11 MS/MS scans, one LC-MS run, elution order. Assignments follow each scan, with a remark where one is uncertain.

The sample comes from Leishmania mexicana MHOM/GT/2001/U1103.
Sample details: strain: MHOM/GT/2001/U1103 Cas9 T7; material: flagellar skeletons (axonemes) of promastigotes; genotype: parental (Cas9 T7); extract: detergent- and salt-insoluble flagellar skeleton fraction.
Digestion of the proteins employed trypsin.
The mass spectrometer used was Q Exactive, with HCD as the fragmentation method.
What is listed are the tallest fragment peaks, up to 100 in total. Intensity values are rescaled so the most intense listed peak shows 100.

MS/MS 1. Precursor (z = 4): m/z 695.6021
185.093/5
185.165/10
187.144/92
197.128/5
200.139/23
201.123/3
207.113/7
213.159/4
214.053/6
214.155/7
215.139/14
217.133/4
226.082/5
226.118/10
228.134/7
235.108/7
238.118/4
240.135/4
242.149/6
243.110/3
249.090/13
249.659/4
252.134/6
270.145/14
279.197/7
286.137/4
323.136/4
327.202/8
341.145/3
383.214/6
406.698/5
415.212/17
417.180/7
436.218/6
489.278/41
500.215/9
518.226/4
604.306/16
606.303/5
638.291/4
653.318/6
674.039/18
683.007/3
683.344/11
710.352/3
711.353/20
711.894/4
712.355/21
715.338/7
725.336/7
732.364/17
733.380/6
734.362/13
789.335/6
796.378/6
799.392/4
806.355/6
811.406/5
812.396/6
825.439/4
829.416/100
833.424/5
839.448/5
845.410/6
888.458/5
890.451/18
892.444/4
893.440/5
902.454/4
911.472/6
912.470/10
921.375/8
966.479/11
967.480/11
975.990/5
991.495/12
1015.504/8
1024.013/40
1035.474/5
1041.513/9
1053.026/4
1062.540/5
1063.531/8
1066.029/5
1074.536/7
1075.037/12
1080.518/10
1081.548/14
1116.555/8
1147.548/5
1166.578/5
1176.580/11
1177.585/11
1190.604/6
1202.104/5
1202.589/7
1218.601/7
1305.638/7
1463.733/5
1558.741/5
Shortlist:
1. TLPATM[Oxidation]TPFLNRNPQNHPQDNVTR isolated at M+1: confident
Fragment ions:
mz,ion
187.144,a2
197.128,b2-18
200.139,internal LN-28
201.123,internal VT
215.139,b2
226.118,internal PQ
228.134,internal LN
243.110,internal QN
249.090,internal TM[Oxidation]
252.134,internal PAT-18
270.145,internal PAT
341.145,internal PQD
406.698,y7-17^2
415.212,y7^2
417.180,internal PATM[Oxidation]
489.278,y4
518.226,internal PATM[Oxidation]T
604.306,y5
653.318,y11^2
683.007,b18^3
683.344,b18^3 M+1
710.352,y12^2
715.338,y6-17
732.364,b7
799.392,y20^3
811.406,b8-18
812.396,y7-17
829.416,b8
845.410,y14^2
893.440,y15-17^2
966.479,y8
967.480,y8 M+1
1015.504,b18-17^2
1024.013,b18^2
1066.029,y18-17^2
1074.536,y18^2
1075.037,y18^2 M+1
1080.518,y9
1202.589,b21^2
1305.638,y11
1558.741,y13-17

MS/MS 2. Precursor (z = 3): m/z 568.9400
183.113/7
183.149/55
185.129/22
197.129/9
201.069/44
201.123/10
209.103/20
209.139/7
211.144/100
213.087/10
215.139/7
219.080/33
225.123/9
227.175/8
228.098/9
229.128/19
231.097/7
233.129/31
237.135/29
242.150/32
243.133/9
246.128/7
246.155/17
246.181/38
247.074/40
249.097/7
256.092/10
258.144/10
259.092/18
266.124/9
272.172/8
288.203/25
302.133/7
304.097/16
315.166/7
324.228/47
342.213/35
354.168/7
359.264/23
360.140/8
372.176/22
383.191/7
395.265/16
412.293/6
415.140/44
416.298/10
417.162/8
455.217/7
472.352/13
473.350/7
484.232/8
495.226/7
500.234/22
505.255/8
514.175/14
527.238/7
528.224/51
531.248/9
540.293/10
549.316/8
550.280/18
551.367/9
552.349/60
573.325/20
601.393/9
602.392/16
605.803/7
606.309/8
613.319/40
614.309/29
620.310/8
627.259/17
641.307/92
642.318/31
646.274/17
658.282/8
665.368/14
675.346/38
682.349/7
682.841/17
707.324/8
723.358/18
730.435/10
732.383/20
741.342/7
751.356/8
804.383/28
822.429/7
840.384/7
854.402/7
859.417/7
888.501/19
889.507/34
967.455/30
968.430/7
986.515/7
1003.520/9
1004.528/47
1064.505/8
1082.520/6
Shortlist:
1. C[Pyro-carbamidomethyl]RDILPYEAERGDK: doubtful
Fragment ions:
mz,ion
229.128,y4-18^2
302.133,y3-17
415.140,b3
484.232,y8^2
528.224,b4
613.319,a5
641.307,b5
675.346,y6
804.383,y7
967.455,y8
1064.505,y9

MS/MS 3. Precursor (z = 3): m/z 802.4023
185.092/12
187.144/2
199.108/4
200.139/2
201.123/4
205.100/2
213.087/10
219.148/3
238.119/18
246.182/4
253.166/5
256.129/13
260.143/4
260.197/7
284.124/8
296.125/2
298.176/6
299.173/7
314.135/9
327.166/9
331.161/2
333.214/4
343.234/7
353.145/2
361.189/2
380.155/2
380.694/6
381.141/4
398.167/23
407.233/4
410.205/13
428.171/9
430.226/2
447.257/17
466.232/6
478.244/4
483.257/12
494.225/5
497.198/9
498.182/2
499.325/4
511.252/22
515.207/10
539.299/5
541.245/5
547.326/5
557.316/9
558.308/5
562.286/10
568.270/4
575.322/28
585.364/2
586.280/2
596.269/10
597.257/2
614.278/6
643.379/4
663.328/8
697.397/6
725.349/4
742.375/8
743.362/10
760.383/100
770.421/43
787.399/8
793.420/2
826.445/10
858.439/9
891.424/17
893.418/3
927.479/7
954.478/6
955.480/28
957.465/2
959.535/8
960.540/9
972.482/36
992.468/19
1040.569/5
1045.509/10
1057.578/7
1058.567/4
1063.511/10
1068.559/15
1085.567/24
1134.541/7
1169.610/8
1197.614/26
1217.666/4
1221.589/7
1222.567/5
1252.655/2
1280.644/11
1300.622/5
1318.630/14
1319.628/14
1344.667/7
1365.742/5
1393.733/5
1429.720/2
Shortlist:
1. KMTTLPDANLPSAATMPTDNSVK isolated at M+2: confident
Fragment ions:
mz,ion
185.092,internal PS
199.108,internal PT
213.087,internal PD
238.119,internal PSA-18
246.182,y2
256.129,internal PSA
260.143,b2
284.124,internal PDA
296.125,internal PTD-18
298.176,internal LPS
299.173,internal ANL
314.135,internal PTD
327.166,internal PSAA
331.161,internal SAAT
333.214,y3
361.189,b3
380.694,y7^2
398.167,internal PDAN
430.226,y4-17
447.257,y4
511.252,internal PDANL
515.207,internal PTDNS
547.326,a5
557.316,b5-18
562.286,y5
575.322,b5
614.278,internal PTDNSV
663.328,y6
742.375,y7-18
743.362,y7-17
760.383,y7
787.399,b7
858.439,b8
891.424,y8
954.478,b9-18
955.480,b9-18 M+1
972.482,b9
992.468,y9
1045.509,y10-18
1057.578,a10
1063.511,y10
1085.567,b10
1134.541,y11
1221.589,y12
1300.622,y13-18
1318.630,y13
1319.628,y13 M+1
1393.733,b14-18

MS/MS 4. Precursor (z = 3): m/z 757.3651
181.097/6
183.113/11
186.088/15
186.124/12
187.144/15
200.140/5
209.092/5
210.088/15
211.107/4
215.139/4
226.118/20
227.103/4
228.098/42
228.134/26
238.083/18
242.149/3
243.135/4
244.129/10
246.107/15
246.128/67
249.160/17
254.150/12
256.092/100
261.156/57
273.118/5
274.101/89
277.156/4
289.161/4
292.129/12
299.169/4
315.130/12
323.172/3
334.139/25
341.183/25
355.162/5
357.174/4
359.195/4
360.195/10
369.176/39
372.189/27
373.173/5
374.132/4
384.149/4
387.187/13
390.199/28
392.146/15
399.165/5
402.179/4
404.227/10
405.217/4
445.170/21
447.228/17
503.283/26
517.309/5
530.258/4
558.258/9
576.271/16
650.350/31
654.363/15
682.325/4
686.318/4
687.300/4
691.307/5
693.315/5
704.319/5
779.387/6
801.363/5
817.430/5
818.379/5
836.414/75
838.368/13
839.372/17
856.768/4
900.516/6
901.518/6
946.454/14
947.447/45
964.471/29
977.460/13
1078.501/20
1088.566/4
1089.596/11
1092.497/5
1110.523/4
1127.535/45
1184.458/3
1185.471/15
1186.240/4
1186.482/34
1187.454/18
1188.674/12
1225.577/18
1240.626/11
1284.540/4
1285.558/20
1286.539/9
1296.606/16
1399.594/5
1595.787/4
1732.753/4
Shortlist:
1. C[Carbamidomethyl]LQSGQANLAFTC[Carbamidomethyl]YHLTQR isolated at M+2: fairly confident
Fragment ions:
mz,ion
246.128,a2
402.179,b3
404.227,y3
517.309,y4
654.363,y5
817.430,y6
977.460,y7
1078.501,y8
1225.577,y9
1296.606,y10

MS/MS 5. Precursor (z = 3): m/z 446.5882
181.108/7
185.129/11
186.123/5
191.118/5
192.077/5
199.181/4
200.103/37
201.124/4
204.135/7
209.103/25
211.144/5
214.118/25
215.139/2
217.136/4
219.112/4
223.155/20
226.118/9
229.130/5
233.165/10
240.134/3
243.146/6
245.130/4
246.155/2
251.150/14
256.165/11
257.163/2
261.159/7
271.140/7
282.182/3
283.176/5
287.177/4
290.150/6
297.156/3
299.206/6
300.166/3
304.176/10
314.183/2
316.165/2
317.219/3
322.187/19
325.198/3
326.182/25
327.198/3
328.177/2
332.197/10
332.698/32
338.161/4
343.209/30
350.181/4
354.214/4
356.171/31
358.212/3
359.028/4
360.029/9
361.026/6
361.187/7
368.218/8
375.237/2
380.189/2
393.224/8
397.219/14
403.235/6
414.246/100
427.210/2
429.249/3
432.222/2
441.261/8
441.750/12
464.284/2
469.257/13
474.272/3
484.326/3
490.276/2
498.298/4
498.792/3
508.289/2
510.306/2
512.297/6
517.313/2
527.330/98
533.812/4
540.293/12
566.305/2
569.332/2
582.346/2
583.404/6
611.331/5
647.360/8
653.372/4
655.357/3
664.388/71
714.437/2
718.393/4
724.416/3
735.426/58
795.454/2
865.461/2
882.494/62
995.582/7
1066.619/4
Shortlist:
1. GAAAAIFAHIAPAR isolated at M+1: confident
Fragment ions:
mz,ion
181.108,internal AH-28
185.129,internal AI
191.118,internal FA-28
200.103,b3
209.103,internal AH
214.118,internal AAA
219.112,internal FA
223.155,internal HI-28
229.130,y2-17
233.165,internal IF-28
240.134,internal APA
243.146,a4
246.155,y2
251.150,internal HI
256.165,internal AAI
261.159,internal IF
271.140,b4
282.182,internal IAP
322.187,internal AHI
325.198,y3-18
326.182,y3-17
332.197,internal AIF
332.698,y6^2
343.209,y3
356.171,internal FAH
368.218,y7^2
393.224,internal AHIA
397.219,y4-17
403.235,internal AAIF
414.246,y4
441.750,y8^2
469.257,internal IFAH
498.298,y9^2
510.306,y5-17
527.330,y5
533.812,y10^2
569.332,y11^2
647.360,y6-17
655.357,b8-18
664.388,y6
718.393,y7-17
735.426,y7
865.461,y8-17
882.494,y8
995.582,y9
1066.619,y10

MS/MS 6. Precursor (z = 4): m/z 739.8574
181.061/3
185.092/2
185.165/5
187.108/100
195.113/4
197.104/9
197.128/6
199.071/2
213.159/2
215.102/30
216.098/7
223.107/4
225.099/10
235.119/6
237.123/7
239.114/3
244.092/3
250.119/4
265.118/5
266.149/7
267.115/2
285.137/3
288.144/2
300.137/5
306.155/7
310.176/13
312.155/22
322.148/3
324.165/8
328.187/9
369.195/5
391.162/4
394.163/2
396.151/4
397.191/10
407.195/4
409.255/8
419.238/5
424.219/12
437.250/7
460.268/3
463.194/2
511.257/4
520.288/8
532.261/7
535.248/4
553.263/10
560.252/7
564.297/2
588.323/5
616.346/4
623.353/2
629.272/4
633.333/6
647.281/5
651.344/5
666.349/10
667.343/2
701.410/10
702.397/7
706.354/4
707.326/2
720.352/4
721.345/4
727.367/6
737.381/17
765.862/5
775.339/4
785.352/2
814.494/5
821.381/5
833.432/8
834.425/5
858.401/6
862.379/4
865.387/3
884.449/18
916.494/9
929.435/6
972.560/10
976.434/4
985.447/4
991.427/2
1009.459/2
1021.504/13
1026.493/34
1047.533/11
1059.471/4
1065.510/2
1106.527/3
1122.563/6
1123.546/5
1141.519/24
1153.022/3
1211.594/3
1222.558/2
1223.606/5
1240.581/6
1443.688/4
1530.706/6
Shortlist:
1. DVIVSHPPAMYSQSGYTTHFALENYK isolated at M+1: confident
Fragment ions:
mz,ion
185.165,internal VI-28
187.108,a2
195.113,internal PP
197.104,internal SH-28
213.159,internal VI
215.102,b2
216.098,internal SQ
225.099,internal SH
235.119,internal HP
237.123,internal YT-28
239.114,internal TH
244.092,internal EN
265.118,internal YT
266.149,internal PPA
285.137,internal HF
300.137,internal PAM
306.155,internal VSH-18
310.176,y2
322.148,internal SHP
324.165,internal VSH
328.187,b3
369.195,y6^2
397.191,internal PPAM
407.195,y3-17
424.219,y3
437.250,internal IVSH
511.257,y8^2
535.248,y4-18
553.263,y4
560.252,internal PPAMY
623.353,a6
633.333,b6-18
647.281,internal PPAMYS
651.344,b6
666.349,y5
720.352,y6-17
737.381,y6
765.862,y13^2
821.381,y14-17^2
858.401,b16-17^2
884.449,y7
916.494,b9
1021.504,y8
1047.533,b10
1122.563,y9
1153.022,y20^2
1223.606,y10
1443.688,y12
1530.706,y13

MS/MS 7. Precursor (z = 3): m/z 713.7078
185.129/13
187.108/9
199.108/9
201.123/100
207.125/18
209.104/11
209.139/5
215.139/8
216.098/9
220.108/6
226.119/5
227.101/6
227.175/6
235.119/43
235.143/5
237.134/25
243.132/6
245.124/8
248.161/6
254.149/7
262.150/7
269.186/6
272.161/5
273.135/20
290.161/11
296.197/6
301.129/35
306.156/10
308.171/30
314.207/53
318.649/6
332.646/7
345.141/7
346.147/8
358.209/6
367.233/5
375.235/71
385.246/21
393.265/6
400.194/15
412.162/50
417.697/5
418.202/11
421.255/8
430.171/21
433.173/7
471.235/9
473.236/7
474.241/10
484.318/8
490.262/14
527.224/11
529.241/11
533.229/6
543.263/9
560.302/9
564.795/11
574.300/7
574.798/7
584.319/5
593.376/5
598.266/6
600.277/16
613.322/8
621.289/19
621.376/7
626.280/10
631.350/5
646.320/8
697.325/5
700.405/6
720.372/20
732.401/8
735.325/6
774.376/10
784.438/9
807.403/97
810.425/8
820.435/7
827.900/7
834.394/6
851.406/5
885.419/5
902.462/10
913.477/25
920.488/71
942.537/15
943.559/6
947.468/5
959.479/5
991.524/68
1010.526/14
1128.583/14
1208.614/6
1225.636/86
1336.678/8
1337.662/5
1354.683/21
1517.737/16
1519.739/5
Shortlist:
1. SLLAVHYEPHAISVMDLSR isolated at M+1: confident
Fragment ions:
mz,ion
185.129,internal LA
187.108,internal SV
199.108,internal EP-28
201.123,b2
207.125,internal PH-28
209.104,internal HA
209.139,internal VH-28
227.101,internal EP
227.175,internal LL
235.119,internal PH
237.134,internal VH
245.124,y2-17
254.149,internal AIS-18
262.150,y2
272.161,internal AIS
273.135,internal HY-28
296.197,b3-18
301.129,internal HY
306.156,internal PHA
308.171,internal AVH
314.207,b3
358.209,y3-17
367.233,b4-18
375.235,y3
385.246,b4
412.162,internal HYE-18
421.255,internal LAVH
430.171,internal HYE
433.173,internal SVMD
471.235,internal AVHY
473.236,y4-17
484.318,b5
490.262,y4
527.224,internal HYEP
529.241,internal VHYE
564.795,y10^2
574.300,b10^2
574.798,b10^2 M+1
593.376,a6
613.322,y11^2
621.376,b6
720.372,y6
784.438,b7
807.403,y7
827.900,y14^2
913.477,b8
920.488,y8
991.524,y9
1010.526,b9
1128.583,y10
1208.614,y11-17
1225.636,y11
1336.678,y12-18
1337.662,y12-17
1354.683,y12
1517.737,y13

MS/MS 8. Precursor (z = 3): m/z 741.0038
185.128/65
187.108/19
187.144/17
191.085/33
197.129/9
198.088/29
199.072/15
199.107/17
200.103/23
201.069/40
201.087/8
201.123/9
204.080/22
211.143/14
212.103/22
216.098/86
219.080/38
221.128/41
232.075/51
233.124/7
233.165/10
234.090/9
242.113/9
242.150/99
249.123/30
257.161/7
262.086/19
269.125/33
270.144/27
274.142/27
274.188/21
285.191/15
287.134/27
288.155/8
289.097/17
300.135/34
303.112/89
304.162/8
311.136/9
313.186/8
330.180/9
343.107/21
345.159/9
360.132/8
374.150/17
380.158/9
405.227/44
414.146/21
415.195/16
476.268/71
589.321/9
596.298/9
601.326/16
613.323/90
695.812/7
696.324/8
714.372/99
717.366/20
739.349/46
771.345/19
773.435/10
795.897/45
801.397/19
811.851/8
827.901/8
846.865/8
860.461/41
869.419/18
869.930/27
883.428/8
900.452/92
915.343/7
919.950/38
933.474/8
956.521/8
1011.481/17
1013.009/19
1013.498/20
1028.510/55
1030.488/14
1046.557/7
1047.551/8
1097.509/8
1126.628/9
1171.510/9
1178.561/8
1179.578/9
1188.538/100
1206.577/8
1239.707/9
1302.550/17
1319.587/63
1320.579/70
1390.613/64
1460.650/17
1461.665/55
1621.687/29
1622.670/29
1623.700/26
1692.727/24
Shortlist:
1. IAGASQAC[Carbamidomethyl]AAMC[Carbamidomethyl]QWTHAMVR isolated at M+1: confident
Fragment ions:
mz,ion
185.128,b2
198.088,internal GAS-18
200.103,internal AGA
216.098,internal GAS
242.150,b3
257.161,y2-17
269.125,internal ASQ-18
274.188,y2
285.191,a4
287.134,internal ASQ
303.112,internal AC[Carbamidomethyl]A
313.186,b4
360.132,internal QAC[Carbamidomethyl]
374.150,internal AC[Carbamidomethyl]AA
405.227,y3
476.268,y4
596.298,y5-17
613.323,y5
695.812,y11^2
714.372,y6
846.865,y14^2
883.428,y7-17
900.452,y7
1011.481,y8-17
1028.510,y8
1171.510,y9-17
1188.538,y9
1302.550,b13-18
1319.587,y10
1320.579,y10 M+1
1390.613,y11
1461.665,y12
1621.687,y13
1692.727,y14

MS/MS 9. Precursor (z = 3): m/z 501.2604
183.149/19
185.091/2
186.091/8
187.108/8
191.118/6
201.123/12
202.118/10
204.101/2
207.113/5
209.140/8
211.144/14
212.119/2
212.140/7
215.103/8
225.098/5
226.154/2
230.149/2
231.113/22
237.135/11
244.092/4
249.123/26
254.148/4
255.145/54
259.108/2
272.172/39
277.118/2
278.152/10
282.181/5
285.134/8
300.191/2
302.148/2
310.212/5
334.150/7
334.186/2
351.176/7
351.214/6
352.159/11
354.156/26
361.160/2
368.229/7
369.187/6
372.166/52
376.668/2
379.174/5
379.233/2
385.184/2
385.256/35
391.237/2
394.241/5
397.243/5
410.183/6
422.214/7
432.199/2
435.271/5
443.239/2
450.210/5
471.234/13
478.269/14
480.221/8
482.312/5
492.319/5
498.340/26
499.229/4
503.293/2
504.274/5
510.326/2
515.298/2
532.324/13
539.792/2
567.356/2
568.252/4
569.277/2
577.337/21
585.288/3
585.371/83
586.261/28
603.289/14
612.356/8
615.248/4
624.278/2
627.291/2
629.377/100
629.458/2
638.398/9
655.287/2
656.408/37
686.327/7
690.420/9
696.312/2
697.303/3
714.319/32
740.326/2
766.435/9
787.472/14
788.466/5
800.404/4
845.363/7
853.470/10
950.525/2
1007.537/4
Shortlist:
1. SFHVDQMASLLPR isolated at M+1: confident
Fragment ions:
mz,ion
183.149,internal LP-28
187.108,internal VD-28
201.123,internal SL
207.113,a2
209.140,internal HV-28
211.144,internal LP
215.103,internal VD
237.135,internal HV
244.092,internal DQ
255.145,y2-17
272.172,y2
285.134,internal FH
352.159,internal HVD
354.156,b3-18
368.229,y3-17
372.166,b3
385.256,y3
443.239,a4
471.234,b4
480.221,internal HVDQ
498.340,y4
499.229,internal FHVD
567.356,y5-18
568.252,b5-18
585.371,y5
586.261,b5
638.398,y6-18
656.408,y6
686.327,a6
696.312,b6-18
714.319,b6
845.363,b7

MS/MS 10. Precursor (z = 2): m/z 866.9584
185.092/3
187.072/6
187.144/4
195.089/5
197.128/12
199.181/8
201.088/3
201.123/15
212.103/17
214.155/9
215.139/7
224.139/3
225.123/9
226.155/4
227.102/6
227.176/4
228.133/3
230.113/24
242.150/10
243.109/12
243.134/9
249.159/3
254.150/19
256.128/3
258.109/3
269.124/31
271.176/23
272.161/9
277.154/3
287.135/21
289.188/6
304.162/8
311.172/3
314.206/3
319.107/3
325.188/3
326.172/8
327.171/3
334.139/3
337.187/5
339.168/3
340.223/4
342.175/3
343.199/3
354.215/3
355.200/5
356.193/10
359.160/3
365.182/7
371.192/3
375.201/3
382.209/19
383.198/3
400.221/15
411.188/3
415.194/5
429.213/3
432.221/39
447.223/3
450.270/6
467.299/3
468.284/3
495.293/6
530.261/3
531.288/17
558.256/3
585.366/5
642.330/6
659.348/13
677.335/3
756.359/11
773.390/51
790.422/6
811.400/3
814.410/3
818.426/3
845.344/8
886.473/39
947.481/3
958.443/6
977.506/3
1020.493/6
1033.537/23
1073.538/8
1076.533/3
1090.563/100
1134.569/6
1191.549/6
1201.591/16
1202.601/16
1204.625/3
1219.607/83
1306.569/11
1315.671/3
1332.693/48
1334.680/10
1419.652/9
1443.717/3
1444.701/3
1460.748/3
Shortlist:
1. LGTQLEGFINQVGAER isolated at M+1: confident
Fragment ions:
mz,ion
187.072,internal EG
201.088,internal AE
212.103,internal TQ-18
214.155,internal QL-28
215.139,internal LE-28
225.123,internal LE-18
228.133,internal IN
230.113,internal TQ
242.150,internal QL
243.109,internal NQ
243.134,internal LE
254.150,b3-18
258.109,internal GAE
272.161,b3
287.135,y2-17
304.162,y2
325.188,internal TQL-18
334.139,internal EGF
342.175,internal NQV
343.199,internal TQL
356.193,internal INQ
371.192,internal QLE
375.201,y3
382.209,b4-18
400.221,b4
415.194,y4-17
432.221,y4
447.223,internal LEGF
495.293,b5-18
531.288,y5
659.348,y6
756.359,y7-17
773.390,y7
886.473,y8
1033.537,y9
1073.538,y10-17
1090.563,y10
1201.591,y11-18
1202.601,y11-18 M+1
1219.607,y11
1315.671,y12-17
1332.693,y12
1443.717,y13-17
1460.748,y13

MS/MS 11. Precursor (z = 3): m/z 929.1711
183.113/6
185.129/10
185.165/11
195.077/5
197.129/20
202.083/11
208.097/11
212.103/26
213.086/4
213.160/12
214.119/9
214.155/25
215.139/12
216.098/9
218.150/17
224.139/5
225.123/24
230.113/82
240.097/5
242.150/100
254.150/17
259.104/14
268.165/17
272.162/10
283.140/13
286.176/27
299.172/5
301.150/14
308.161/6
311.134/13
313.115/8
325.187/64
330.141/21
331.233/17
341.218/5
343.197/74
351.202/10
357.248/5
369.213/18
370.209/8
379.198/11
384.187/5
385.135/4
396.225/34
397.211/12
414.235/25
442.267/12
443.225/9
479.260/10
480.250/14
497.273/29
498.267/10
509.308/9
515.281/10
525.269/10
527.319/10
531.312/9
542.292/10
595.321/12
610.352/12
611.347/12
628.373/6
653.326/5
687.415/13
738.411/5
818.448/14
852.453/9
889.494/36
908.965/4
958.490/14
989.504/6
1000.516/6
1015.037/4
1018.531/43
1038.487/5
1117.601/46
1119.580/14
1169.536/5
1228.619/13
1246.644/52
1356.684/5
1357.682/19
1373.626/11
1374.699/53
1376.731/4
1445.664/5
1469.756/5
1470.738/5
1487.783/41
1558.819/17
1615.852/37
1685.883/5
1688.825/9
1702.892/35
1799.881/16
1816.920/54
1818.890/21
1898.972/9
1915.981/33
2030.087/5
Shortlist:
1. LQTALTQIVNSGALQEVEAMRAELAK isolated at M+1: confident
Fragment ions:
mz,ion
185.129,internal AL
185.165,internal IV-28
197.129,internal LT-18
202.083,internal NS
212.103,internal QT-18
213.160,internal IV
214.119,internal VN
214.155,a2
215.139,internal LT
216.098,internal SGA
218.150,y2
224.139,b2-18
225.123,b2-17
230.113,internal QT
242.150,b2
259.104,internal NSG
268.165,internal TAL-18
283.140,internal QTA-18
286.176,internal TAL
301.150,internal QTA
325.187,b3-18
330.141,internal NSGA
331.233,y3
341.218,internal QIV
343.197,b3
370.209,internal GALQ
396.225,b4-18
397.211,b4-17
414.235,b4
442.267,y4-18
509.308,b5-18
527.319,b5
531.312,y5
610.352,b6-18
611.347,b6-17
628.373,b6
687.415,y6
738.411,b7-18
818.448,y7
889.494,y8
908.965,y17^2
958.490,y18^2
1000.516,y9-18
1015.037,y19^2
1018.531,y9
1117.601,y10
1228.619,y11-18
1246.644,y11
1356.684,y12-18
1357.682,y12-17
1374.699,y12
1469.756,y13-18
1470.738,y13-17
1487.783,y13
1558.819,y14
1615.852,y15
1702.892,y16
1799.881,y17-17
1816.920,y17
1898.972,y18-17
1915.981,y18